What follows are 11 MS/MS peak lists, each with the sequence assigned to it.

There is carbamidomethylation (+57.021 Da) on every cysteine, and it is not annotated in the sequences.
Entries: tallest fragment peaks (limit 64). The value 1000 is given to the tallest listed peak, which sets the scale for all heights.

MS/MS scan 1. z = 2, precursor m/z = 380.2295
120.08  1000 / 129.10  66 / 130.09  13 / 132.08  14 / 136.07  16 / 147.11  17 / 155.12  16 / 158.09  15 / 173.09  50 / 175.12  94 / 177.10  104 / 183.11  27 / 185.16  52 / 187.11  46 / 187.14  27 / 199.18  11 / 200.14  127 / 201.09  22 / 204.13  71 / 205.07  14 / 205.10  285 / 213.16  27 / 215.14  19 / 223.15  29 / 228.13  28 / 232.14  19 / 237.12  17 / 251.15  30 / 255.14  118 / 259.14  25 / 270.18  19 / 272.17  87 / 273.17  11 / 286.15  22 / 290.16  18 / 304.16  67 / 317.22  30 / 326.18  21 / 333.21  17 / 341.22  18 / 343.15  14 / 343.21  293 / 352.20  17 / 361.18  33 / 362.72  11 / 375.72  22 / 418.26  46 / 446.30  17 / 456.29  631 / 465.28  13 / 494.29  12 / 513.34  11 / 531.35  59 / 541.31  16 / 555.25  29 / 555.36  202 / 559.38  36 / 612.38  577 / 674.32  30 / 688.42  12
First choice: FGVLAPR 99%
Theoretical neutral mass: 758.4439 Da
Intensity explained: 76%
Bonds covered: 6 of 6
Neutral mass: 758.444 Da
Order taken from the database: none
Interpreted peaks: 120.08 imm(F), 158.09 y1-NH3, 175.12 y1, 177.10 a2, 185.16 internal-VL-CO, 205.10 b2, 213.16 internal-VL, 255.14 y2-NH3, 270.18 internal-GVL, 272.17 y2, 286.15 b3-H2O, 304.16 b3, 326.18 y3-NH3, 341.22 internal-GVLA, 343.21 y3, 456.29 y4, 555.36 y5, 612.38 y6

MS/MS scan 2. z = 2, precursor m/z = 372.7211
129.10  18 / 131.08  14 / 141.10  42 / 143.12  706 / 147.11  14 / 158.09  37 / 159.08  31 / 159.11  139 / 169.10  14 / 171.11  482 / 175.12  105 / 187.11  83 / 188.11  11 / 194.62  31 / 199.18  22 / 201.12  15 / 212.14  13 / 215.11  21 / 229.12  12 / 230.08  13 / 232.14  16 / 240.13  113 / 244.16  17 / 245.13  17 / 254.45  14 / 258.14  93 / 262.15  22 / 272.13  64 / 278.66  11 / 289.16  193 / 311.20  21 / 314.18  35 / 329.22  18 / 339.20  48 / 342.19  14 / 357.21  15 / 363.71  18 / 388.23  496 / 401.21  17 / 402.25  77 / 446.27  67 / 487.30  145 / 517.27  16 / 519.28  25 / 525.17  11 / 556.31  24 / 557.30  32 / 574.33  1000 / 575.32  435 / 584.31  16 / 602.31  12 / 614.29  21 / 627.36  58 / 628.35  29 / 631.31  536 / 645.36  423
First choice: VASVVGGR 99%
Theoretical neutral mass: 743.4290 Da
Intensity explained: 74%
Bonds covered: 7 of 7
Neutral mass: 743.428 Da
Order taken from the database: none
Interpreted peaks: 131.08 internal-AS-CO, 143.12 a2, 158.09 y1-NH3, 159.08 internal-AS, 159.11 internal-SV-CO, 169.10 internal-SV-H2O, 171.11 b2, 175.12 y1, 187.11 internal-SV, 194.62 y4++, 215.11 y2-NH3, 232.14 y2, 240.13 b3-H2O, 258.14 b3, 272.13 y3-NH3, 278.66 y6-H2O++, 289.16 y3, 314.18 y7-H2O++, 339.20 b4-H2O, 357.21 b4, 363.71 parent-H2O++, 388.23 y4, 487.30 y5, 557.30 y6-NH3, 574.33 y6, 627.36 y7-H2O, 645.36 y7

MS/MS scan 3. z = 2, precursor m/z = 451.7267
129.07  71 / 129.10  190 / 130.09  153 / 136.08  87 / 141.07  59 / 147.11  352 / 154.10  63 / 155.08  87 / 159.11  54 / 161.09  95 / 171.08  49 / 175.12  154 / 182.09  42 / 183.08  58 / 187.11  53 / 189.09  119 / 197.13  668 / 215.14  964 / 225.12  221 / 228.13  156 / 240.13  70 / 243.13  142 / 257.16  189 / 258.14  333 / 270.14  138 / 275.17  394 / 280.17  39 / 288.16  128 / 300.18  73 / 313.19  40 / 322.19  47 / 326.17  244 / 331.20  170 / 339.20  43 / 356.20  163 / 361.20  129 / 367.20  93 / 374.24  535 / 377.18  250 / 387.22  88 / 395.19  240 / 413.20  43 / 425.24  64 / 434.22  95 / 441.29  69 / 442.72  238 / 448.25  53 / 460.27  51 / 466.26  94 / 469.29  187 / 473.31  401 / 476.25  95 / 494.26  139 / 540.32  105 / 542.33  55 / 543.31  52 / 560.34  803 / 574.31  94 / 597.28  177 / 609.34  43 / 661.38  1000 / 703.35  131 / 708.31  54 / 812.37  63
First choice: QAENVWR 90%
Theoretical neutral mass: 901.4406 Da
Intensity explained: 8%
Bonds covered: 5 of 6
Neutral mass: 901.439 Da
Order taken from the database: Q1-A2
Interpreted peaks: 175.12 y1, 182.09 b2-H2O, 183.08 b2-NH3, 361.20 y2, 442.72 parent-H2O++, 460.27 y3, 574.31 y4, 703.35 y5

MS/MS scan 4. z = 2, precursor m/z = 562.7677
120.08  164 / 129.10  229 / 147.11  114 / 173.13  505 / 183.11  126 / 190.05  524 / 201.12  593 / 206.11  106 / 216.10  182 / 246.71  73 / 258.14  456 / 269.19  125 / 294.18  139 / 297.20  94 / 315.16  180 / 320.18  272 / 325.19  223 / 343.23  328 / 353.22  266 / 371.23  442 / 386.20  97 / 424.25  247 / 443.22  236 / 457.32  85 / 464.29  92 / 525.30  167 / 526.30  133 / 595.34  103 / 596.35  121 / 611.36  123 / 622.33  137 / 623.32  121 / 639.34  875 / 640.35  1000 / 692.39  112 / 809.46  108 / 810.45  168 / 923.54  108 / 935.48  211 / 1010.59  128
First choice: [Acetyl]-M[Oxidation]DQIDAVFK 90%
Theoretical neutral mass: 1123.5220 Da
Intensity explained: 17%
Bonds covered: 5 of 8
Neutral mass: 1123.521 Da
Order taken from the database: D2-Q3, I4-D5, A6-V7
Interpreted peaks: 120.08 imm(F), 129.10 y1-H2O, 147.11 y1, 190.05 b1, 294.18 y2, 464.29 y4, 692.39 y6, 935.48 y8

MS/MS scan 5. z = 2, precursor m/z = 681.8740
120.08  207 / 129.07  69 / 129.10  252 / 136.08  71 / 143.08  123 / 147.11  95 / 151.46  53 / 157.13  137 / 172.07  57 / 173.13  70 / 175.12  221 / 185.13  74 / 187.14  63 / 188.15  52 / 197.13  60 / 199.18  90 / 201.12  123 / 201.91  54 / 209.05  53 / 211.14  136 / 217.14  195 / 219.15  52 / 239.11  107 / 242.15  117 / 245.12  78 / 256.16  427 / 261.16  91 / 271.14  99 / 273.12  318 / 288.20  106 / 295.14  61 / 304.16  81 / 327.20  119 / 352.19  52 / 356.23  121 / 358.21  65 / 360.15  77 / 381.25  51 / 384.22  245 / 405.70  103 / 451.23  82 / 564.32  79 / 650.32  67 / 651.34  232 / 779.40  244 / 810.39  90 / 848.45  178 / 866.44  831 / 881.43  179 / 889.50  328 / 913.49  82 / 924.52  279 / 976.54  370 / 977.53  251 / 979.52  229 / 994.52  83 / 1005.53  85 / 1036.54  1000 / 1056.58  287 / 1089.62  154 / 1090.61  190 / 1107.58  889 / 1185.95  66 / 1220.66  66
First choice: AAIAGLSQSLFER 99%
Theoretical neutral mass: 1361.7303 Da
Intensity explained: 54%
Bonds covered: 11 of 12
Neutral mass: 1361.733 Da
Order taken from the database: none
Interpreted peaks: 120.08 imm(F), 129.07 internal-AG, 143.08 b2, 157.13 internal-AI-CO, 173.13 internal-LS-CO, 175.12 y1, 185.13 internal-AI, 201.12 internal-LS, 242.15 internal-IAG, 256.16 b3, 261.16 internal-LF, 304.16 y2, 327.20 b4, 356.23 a5, 384.22 b5, 451.23 y3, 564.32 y4, 651.34 y5, 779.40 y6, 866.44 y7, 979.52 y8, 1036.54 y9, 1107.58 y10, 1220.66 y11

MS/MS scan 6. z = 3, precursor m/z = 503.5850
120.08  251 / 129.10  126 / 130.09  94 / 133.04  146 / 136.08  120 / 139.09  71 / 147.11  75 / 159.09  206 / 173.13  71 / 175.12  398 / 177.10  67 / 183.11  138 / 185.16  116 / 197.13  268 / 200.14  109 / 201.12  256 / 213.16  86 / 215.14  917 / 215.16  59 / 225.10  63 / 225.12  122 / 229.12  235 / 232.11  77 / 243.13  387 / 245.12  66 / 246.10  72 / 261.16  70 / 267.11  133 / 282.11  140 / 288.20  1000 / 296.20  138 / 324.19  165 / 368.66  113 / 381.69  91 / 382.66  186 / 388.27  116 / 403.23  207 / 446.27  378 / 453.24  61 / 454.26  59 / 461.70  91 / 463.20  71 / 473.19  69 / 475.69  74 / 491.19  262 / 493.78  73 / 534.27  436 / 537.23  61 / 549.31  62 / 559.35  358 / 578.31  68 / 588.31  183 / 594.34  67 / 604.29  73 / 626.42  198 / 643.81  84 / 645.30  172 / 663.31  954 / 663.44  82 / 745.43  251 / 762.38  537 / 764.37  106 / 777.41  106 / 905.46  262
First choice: HESHICWLALSR 99%
Theoretical neutral mass: 1507.7354 Da
Intensity explained: 26%
Bonds covered: 8 of 11
Neutral mass: 1507.733 Da
Order taken from the database: H1-E2, A9-S11
Interpreted peaks: 133.04 imm(C(cam)), 159.09 imm(W), 175.12 y1, 245.12 y2-NH3, 246.10 b4++, 267.11 b2, 382.66 b6++, 446.27 y4, 453.24 y7++, 463.20 a4, 473.19 b4-H2O, 475.69 b7++, 491.19 b4, 559.35 y5, 578.31 y9++, 604.29 b5, 745.43 y6, 905.46 y7

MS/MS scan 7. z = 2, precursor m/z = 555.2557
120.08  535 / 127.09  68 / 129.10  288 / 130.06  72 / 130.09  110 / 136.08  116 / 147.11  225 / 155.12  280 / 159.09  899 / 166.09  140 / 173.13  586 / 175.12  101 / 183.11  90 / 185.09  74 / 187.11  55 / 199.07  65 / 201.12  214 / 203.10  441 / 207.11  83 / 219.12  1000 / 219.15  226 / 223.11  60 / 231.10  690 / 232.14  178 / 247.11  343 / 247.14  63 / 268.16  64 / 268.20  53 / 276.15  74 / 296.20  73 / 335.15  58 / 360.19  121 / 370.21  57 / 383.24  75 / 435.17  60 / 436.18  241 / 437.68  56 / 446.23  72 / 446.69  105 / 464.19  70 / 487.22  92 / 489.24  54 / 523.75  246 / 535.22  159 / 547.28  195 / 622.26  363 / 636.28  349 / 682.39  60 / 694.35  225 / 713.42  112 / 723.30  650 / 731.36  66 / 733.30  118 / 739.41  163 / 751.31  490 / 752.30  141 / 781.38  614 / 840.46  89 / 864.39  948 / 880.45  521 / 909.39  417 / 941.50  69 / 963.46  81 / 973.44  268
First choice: SLWSTAECR 99%
Theoretical neutral mass: 1108.4971 Da
Intensity explained: 25%
Bonds covered: 7 of 8
Neutral mass: 1108.497 Da
Order taken from the database: S1-L2
Interpreted peaks: 159.09 imm(W), 173.13 a2, 175.12 y1, 183.11 b2-H2O, 201.12 b2, 335.15 y2, 446.69 y7-NH3++, 464.19 y3, 535.22 y4, 636.28 y5, 723.30 y6, 909.39 y7

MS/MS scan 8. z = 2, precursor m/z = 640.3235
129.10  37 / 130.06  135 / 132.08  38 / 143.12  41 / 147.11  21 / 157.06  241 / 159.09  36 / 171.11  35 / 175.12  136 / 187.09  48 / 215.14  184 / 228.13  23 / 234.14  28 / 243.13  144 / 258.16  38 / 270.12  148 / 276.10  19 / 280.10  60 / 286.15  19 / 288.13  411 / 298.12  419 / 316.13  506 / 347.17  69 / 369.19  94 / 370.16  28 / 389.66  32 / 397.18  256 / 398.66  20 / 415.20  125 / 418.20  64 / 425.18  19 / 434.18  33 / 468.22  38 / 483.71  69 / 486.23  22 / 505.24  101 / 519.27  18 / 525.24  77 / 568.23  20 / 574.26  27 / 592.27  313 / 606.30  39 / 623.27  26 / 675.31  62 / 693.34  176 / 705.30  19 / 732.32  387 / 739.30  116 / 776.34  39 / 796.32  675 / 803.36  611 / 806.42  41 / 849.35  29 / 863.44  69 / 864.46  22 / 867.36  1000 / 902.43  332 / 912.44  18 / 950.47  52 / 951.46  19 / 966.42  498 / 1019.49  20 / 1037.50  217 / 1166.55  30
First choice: LESSGISSGDISK 90%
Theoretical neutral mass: 1278.6303 Da
Intensity explained: 12%
Bonds covered: 10 of 12
Neutral mass: 1278.632 Da
Order taken from the database: G9-I11
Interpreted peaks: 129.10 y1-H2O, 147.11 y1, 215.14 a2, 234.14 y2, 243.13 b2, 519.27 y5, 606.30 y6, 693.34 y7, 806.42 y8, 863.44 y9, 950.47 y10, 1019.49 y11-H2O, 1037.50 y11, 1166.55 y12

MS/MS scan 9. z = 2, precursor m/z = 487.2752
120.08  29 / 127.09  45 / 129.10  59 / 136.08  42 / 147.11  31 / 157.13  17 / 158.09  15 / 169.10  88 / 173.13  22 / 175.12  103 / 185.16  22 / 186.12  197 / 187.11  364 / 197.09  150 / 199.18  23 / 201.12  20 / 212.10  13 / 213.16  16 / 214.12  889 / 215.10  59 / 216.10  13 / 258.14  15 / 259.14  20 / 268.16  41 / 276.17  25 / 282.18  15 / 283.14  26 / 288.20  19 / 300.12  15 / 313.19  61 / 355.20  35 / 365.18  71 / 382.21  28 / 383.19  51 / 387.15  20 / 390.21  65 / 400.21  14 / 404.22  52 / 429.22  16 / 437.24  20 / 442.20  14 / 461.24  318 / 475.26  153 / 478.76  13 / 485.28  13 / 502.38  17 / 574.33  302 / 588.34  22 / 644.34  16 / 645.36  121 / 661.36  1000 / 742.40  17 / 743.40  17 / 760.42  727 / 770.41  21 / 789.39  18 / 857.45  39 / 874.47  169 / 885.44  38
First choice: VNVSIANTR 99%
Theoretical neutral mass: 972.5352 Da
Intensity explained: 68%
Bonds covered: 8 of 8
Neutral mass: 972.536 Da
Order taken from the database: none
Interpreted peaks: 158.09 y1-NH3, 169.10 internal-VS-H2O, 173.13 internal-SI-CO, 175.12 y1, 186.12 a2, 187.11 internal-VS, 197.09 b2-NH3, 201.12 internal-SI, 214.12 b2, 216.10 internal-NT, 259.14 y2-NH3, 276.17 y2, 313.19 b3, 382.21 b4-H2O, 383.19 b4-NH3, 390.21 y3, 461.24 y4, 478.76 parent-NH3++, 574.33 y5, 661.36 y6, 743.40 y7-NH3, 857.45 y8-NH3, 874.47 y8

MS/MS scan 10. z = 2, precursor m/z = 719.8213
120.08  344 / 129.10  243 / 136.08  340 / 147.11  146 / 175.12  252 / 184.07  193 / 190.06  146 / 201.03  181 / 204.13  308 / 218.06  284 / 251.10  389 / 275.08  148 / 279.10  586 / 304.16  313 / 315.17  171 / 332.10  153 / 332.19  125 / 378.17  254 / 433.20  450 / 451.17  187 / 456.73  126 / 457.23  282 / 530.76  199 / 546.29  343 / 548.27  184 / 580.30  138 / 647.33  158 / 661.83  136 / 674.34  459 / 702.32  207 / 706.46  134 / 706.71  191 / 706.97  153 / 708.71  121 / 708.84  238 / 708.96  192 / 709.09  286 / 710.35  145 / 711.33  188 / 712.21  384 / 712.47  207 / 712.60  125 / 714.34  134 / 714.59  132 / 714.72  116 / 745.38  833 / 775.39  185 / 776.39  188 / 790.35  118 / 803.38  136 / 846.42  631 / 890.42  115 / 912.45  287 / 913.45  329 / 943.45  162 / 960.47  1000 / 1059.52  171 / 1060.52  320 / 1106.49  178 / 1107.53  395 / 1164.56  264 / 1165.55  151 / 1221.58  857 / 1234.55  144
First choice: GCGGFNTAQIEER 99%
Theoretical neutral mass: 1437.6307 Da
Intensity explained: 41%
Bonds covered: 11 of 12
Neutral mass: 1437.628 Da
Order taken from the database: G1-C2
Interpreted peaks: 120.08 imm(F), 175.12 y1, 190.06 a2, 218.06 b2, 275.08 b3, 304.16 y2, 332.10 b4, 433.20 y3, 546.29 y4, 674.34 y5, 745.38 y6, 846.42 y7, 960.47 y8, 1107.53 y9, 1164.56 y10, 1221.58 y11

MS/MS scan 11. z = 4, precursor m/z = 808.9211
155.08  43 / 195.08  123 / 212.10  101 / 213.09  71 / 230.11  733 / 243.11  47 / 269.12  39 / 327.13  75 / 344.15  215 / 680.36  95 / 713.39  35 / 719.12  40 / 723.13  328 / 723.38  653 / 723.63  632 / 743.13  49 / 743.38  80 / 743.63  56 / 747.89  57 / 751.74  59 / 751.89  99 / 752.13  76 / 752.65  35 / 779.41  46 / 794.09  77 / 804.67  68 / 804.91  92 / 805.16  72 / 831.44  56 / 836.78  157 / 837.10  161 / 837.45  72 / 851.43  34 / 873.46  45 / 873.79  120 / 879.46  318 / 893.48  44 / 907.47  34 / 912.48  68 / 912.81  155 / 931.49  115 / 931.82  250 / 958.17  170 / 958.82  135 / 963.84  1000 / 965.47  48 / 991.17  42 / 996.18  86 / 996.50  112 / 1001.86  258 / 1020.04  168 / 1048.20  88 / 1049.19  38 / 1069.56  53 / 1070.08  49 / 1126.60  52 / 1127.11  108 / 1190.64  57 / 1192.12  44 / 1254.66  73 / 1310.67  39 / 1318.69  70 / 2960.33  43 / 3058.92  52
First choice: TQNPGVQQQNVPRPPQQQQQQRPAPTGPK 90%
Theoretical neutral mass: 3231.6610 Da
Intensity explained: 64%
Bonds covered: 11 of 28
Neutral mass: 3231.655 Da
Order taken from the database: T1-Q2, P12-R13, P14-K29
Interpreted peaks: 155.08 internal-PG, 212.10 b2-H2O, 213.09 b2-NH3, 230.11 b2, 243.11 internal-QN, 327.13 b3-NH3, 344.15 b3, 680.36 y18+++, 713.39 y19+++, 723.13 y26++++, 723.38 y13-H2O++, 794.09 y21+++, 804.67 parent-NH3++++, 836.78 y22+++, 879.46 y23+++, 893.48 y16++, 912.48 y24+++, 912.81 y24+++ 13C, 931.49 y25+++, 931.82 y25+++ 13C, 963.84 y26+++, 1001.86 y27+++, 1020.04 y18++, 1126.60 y20++, 1127.11 y20++ 13C, 1190.64 y21++, 1254.66 y22++, 1318.69 y23++

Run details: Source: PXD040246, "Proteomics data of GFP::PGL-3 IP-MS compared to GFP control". Organism: Caenorhabditis elegans. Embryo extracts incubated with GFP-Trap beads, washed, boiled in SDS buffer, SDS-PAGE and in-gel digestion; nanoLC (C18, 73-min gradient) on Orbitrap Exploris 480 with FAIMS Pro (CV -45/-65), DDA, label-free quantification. Sample details: material: embryos; treatment: heat stress (26 °C); extract: GFP-Trap immunoprecipitation. Peptides were produced with trypsin as the protease. The fragmentation method was HCD, and the measurements were made on Orbitrap Exploris 480.